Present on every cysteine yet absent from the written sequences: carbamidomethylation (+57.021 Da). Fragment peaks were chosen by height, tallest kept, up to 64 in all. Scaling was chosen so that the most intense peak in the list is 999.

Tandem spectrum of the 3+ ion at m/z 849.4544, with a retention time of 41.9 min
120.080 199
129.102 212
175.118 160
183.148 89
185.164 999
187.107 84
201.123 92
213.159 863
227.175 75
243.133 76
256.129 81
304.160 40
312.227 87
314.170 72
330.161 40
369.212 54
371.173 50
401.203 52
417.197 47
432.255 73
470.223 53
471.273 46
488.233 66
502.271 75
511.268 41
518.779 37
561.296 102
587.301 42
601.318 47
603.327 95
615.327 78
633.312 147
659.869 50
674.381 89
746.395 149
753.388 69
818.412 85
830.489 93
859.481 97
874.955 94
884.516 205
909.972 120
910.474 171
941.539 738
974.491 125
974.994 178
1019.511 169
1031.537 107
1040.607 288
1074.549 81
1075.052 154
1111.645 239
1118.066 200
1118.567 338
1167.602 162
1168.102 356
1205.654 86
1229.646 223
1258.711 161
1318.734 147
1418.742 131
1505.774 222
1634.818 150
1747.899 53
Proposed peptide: LVVSSLEALESCFAVGPIIEKER [very strong]
PTMs: only the fixed ones
Chemical formula: C113H188N28O36S
Calculated mass: 2545.3462 Da
Share of listed intensity explained: 74%
Protein: E3 ubiquitin-protein ligase UBR4 (UBR4, Q5T4S7)
Location: 2478-2500
Matched peaks:
175.12,y1
304.16,y2
432.26,y3
561.30,y4
674.38,y5
884.52,y7
941.54,y8
471.27,y8 2+
1040.61,y9
1111.65,y10
1258.71,y11
1418.74,y12
1505.77,y13
753.39,y13 2+
1634.82,y14
1747.90,y15
909.97,y16 2+
974.49,y17 2+
1074.55,y19 2+
1118.07,y20 2+
1167.60,y21 2+
213.16,b2
312.23,b3
185.16,a2
187.11,internal VS
201.12,internal SL
227.18,internal II
243.13,internal LE
314.17,internal LEA
401.20,internal SLEA
417.20,internal SSLE
120.08,immonium F
910.47,y16 2+ M+1
974.99,y17 2+ M+1
1075.05,y19 2+ M+1
1118.57,y20 2+ M+1
1168.10,y21 2+ M+1

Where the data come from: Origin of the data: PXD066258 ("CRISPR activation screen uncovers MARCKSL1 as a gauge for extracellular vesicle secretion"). Species sampled: Homo sapiens. Digest: trypsin. Precursor fragmentation: HCD.